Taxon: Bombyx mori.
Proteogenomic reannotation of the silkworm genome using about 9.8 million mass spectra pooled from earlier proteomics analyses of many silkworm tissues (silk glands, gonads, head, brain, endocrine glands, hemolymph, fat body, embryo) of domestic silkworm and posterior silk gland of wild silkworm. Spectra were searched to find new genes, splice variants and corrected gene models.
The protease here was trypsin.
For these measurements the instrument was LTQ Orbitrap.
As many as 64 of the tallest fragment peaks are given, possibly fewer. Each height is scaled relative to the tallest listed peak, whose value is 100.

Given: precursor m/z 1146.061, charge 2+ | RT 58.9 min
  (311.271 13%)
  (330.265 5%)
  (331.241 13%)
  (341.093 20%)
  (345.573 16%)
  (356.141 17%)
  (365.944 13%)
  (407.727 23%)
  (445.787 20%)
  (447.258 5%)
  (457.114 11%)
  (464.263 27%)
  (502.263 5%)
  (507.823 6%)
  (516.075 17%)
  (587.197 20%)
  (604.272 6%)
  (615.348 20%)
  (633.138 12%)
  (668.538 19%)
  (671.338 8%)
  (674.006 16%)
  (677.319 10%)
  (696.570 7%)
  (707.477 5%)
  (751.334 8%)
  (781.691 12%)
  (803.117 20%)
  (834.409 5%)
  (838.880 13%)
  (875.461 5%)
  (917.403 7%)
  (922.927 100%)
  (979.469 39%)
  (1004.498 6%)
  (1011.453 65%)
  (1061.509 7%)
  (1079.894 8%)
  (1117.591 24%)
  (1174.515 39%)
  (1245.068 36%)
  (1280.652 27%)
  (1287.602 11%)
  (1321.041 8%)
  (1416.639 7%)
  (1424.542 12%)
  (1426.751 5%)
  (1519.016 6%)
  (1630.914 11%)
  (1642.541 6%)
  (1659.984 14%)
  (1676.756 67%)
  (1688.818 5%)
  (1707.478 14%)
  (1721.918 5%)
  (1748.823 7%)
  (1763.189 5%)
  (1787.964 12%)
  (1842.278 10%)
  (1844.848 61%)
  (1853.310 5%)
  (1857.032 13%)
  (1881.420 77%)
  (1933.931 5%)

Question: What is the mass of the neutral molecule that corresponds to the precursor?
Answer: M = (m/z − 1.00728) × 2 = 2290.107 Da.

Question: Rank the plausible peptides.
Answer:
* GLYLPAPYEIYPYFFVDSH: almost certain, 99%

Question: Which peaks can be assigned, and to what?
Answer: b4 447.258, y5 604.272, b6 615.348, internal PAPYEI 671.338, y6 751.334, y13^2 838.880, b8 875.461, y15^2 922.927, y16^2 979.469, b9 1004.498, y8 1011.453, b10 1117.591, y9 1174.515, b11 1280.652, y10 1287.602, y11 1416.639, y13 1676.756, y15 1844.848

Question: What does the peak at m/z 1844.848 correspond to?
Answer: At m/z 1844.848: y15, corresponding to the last 15 residues (PAPYEIYPYFFVDSH), charge 1+.

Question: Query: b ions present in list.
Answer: b4, b6, b8, b9, b10 and b11.

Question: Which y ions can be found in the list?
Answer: y5, y6, y8, y9, y10, y11, y13, y15 and y16.